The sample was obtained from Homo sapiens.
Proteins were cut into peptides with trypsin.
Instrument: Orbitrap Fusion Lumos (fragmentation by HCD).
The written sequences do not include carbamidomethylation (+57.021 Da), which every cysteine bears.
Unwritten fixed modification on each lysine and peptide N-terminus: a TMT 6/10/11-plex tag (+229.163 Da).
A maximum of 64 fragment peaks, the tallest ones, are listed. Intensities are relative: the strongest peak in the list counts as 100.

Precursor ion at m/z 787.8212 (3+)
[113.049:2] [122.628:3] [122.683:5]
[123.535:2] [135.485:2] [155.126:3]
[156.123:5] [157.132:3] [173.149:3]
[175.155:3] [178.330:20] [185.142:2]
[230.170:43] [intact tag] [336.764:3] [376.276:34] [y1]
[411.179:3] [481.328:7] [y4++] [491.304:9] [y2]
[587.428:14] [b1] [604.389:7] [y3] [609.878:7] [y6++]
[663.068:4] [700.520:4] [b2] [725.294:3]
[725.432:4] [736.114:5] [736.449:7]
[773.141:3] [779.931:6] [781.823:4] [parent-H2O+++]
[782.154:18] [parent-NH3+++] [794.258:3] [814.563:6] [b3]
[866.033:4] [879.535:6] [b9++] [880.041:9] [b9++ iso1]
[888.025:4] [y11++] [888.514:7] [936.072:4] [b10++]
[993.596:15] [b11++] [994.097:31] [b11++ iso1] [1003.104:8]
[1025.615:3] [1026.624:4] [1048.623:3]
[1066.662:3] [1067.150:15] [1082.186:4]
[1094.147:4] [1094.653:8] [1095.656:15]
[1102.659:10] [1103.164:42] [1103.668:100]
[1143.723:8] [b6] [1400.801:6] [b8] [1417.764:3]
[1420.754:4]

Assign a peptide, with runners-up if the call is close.
KLNVTEQEKIDK 0.99